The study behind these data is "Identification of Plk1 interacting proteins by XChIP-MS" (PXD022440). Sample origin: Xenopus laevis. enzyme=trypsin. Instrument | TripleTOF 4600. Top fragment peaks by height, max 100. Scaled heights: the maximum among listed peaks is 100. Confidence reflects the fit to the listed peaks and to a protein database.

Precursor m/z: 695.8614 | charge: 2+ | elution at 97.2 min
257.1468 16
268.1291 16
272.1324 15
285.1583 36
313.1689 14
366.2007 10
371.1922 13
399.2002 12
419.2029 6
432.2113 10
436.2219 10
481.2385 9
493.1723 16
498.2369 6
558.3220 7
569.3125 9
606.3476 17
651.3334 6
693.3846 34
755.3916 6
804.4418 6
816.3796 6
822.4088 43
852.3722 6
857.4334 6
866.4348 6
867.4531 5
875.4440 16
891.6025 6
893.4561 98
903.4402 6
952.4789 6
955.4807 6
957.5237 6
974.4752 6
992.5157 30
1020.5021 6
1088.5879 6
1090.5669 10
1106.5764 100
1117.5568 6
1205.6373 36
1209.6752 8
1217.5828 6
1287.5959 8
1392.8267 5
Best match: NAVNVAESLGFNR [99%]
Modifications: none; Chemical formula: C59H95N19O20; Calculated mass: 1389.7001 Da; Share of listed intensity explained: 68%; Cleavages seen: 8 of 12; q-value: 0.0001; Protein: Thiosulfate sulfurtransferase/rhodanese-like domain-containing protein 3 (tstd3.L, A0A1L8G905); Species: Xenopus laevis; Precursor neutral mass: 1389.708 Da
Identified fragments: b3-NH3 (268.1291), y2-NH3 (272.1324), b3 (285.1583), b4 (399.2002), y3-NH3 (419.2029), y3 (436.2219), b5-NH3 (481.2385), b6 (569.3125), y5 (606.3476), y6 (693.3846), y7 (822.4088), y8-H2O (875.4440), y8 (893.4561), b10 (955.4807), y9 (992.5157), y10 (1106.5764), y11 (1205.6373)